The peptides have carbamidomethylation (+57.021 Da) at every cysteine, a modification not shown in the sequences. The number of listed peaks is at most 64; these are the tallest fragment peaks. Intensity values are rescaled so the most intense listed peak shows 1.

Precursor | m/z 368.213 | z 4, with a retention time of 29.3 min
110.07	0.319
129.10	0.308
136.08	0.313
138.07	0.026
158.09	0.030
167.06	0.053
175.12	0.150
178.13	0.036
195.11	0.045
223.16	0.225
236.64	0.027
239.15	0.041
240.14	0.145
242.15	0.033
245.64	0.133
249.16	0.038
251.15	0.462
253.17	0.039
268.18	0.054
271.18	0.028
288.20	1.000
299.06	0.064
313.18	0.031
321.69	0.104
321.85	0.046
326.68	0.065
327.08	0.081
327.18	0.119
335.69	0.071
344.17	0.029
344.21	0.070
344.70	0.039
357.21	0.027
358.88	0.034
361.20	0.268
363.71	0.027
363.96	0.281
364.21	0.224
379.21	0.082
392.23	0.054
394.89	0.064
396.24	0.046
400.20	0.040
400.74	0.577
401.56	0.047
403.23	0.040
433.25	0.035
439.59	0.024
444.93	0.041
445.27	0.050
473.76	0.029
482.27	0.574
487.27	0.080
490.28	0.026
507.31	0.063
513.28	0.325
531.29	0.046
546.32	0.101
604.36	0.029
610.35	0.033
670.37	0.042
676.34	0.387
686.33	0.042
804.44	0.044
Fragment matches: 110.07 -> immonium H; 136.08 -> immonium Y; 158.09 -> y1-NH3+; 175.12 -> y1+; 223.16 -> a2+; 242.15 -> internal LQ; 245.64 -> b4-NH3++; 251.15 -> b2+; 271.18 -> y2-NH3+; 288.20 -> y2+; 321.85 -> y7+++; 326.68 -> b5-H2O++; 327.18 -> b5-NH3++; 335.69 -> b5++; 361.20 -> b3-H2O+; 363.71 -> prec-H2O++++; 363.96 -> prec-NH3++++; 364.21 -> prec-NH3++++ M+1; 379.21 -> b3+; 392.23 -> b6++; 394.89 -> b9+++; 400.20 -> internal RQD; 400.74 -> y6++; 403.23 -> y3+; 433.25 -> internal YLR; 444.93 -> y10+++; 445.27 -> y10+++ M+1; 473.76 -> y7-NH3++; 482.27 -> y7++; 490.28 -> b4-NH3+; 507.31 -> b4+; 513.28 -> y4-H2O+; 531.29 -> y4+; 546.32 -> y8++; 610.35 -> y9++; 670.37 -> b5+
Candidates, best first:
* HLQKYLRQDLR, firm, 99%
Modified residues: none
Molecular formula: C65H108N22O17
Intensity explained: 75%
From protein: m7GpppX diphosphatase (DCPS, Q96C86)
Neutral mass: 1468.823 Da
Order not shown by the fragments: none

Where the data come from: Source organism: Homo sapiens. Enzyme: trypsin. Fragmented using HCD.